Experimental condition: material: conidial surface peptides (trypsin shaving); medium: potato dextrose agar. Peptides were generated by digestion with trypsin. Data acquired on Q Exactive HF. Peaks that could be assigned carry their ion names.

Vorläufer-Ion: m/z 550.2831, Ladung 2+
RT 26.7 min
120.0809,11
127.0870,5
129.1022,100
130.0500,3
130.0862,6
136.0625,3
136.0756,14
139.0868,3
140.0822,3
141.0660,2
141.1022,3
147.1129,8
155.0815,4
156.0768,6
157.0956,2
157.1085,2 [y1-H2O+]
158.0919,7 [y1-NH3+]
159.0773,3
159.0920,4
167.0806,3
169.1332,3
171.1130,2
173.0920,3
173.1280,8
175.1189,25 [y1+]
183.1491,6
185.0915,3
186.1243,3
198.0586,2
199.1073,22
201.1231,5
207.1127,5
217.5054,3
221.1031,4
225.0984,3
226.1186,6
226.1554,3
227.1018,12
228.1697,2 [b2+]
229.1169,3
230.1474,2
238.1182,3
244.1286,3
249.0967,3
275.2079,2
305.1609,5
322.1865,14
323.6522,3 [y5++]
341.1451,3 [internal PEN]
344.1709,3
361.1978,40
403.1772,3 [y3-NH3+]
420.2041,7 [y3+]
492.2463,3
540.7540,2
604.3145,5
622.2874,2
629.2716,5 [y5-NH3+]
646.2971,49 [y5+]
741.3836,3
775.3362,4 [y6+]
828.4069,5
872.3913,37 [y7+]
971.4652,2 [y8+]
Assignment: KVPEPENMR (prob. 0.99)
Modified residues: none | Elemental formula: C46H78N14O15S | Theoretical neutral mass: 1098.5492 Da | Precursor mass error: +2.2 ppm | Intensity explained: 29% | Precursor neutral mass: 1098.552 Da